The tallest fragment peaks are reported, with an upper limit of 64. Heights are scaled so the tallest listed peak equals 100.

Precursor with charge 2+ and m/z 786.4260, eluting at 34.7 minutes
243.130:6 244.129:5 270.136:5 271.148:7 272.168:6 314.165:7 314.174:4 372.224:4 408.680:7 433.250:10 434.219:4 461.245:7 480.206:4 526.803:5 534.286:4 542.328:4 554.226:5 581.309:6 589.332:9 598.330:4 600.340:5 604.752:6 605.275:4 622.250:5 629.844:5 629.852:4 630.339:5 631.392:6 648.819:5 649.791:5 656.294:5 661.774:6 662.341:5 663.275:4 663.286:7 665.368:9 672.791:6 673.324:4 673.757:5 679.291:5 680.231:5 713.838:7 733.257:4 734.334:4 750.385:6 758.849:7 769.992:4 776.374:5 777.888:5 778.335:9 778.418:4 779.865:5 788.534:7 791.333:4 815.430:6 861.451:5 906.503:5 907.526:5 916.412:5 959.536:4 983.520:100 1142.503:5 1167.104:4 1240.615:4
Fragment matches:
815.430,y7
983.520,y9 +PA
629.844,y11^2 +FK
665.368,y12^2 +A
243.130,b2 +LE
314.174,b3 +A
461.245,b4 +F
589.332,b5 +K
433.250,a4
Sequence: LEAFKPAPTDEVVR
Conf.: high, 90%
Chemical formula: C71H114N18O22
Theoretical neutral mass: 1570.8355 Da
Precursor mass error: +1.2 ppm
Matched intensity: 36%
Protein match: Uncharacterized protein (NEF87_002620, A0ABY6HS47)
Protein's organism: Candidatus Lokiarchaeum
Measured neutral mass: 1570.837 Da
Order not shown by the fragments: L1-E2, P6-A7, P8-R14

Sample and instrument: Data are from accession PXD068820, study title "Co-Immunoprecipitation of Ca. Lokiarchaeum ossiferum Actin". Species sampled: Candidatus Lokiarchaeum ossiferum. Recorded for this sample: material: formaldehyde-crosslinked cell lysate; treatment: IgG beads (control); extract: immunoprecipitation, on-bead digest. The proteins had been digested by trypsin. Instrument for these spectra: timsTOF HT.